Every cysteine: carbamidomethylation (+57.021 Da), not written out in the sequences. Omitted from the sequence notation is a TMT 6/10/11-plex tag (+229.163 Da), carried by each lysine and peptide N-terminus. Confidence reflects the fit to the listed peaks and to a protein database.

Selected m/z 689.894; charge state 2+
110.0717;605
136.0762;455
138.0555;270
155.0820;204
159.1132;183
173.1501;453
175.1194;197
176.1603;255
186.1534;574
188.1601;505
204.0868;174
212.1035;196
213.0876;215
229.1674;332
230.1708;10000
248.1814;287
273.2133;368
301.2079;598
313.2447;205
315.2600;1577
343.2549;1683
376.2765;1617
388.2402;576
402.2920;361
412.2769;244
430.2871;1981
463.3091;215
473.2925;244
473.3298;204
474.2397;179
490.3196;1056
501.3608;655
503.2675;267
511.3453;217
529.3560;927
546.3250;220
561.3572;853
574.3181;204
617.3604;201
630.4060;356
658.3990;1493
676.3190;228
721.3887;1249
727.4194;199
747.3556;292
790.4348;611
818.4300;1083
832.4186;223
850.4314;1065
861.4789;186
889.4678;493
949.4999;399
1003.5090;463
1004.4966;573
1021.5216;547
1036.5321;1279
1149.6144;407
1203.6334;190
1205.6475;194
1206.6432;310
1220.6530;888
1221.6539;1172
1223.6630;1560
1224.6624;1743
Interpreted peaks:
376.2765: y1 +K
490.3196: y2 +N
561.3572: y3 +A
721.3887: y4 +C
850.4314: y5 +E
949.4999: y6 +V
1036.5321: y7 +S
343.2549: b1 +L
430.2871: b2 +S
529.3560: b3 +V
658.3990: b4 +E
818.4300: b5 +C
889.4678: b6 +A
1003.5090: b7 +N
473.2925: y2-NH3
832.4186: y5-H2O
412.2769: b2-H2O
511.3453: b3-H2O
315.2600: a1
402.2920: a2
501.3608: a3
630.4060: a4
790.4348: a5
861.4789: a6
230.1708: cleaved tag
1004.4966: b7+i
Candidate: LSVECANK
Assignment confidence: 99%
Mods: only the fixed ones
Elemental formula: C53[13C]8H105N13[15N]2O18S
Monoisotopic mass: 1377.7692 Da
Matched intensity: 66%
Protein: Synaptophysin (Syp, Q62277)
Protein positions: 53-60
Order not shown by the fragments: none

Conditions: The sample was taken from Mus musculus. Experimental condition: strain: C57BL/6J; material: pancreatic islets.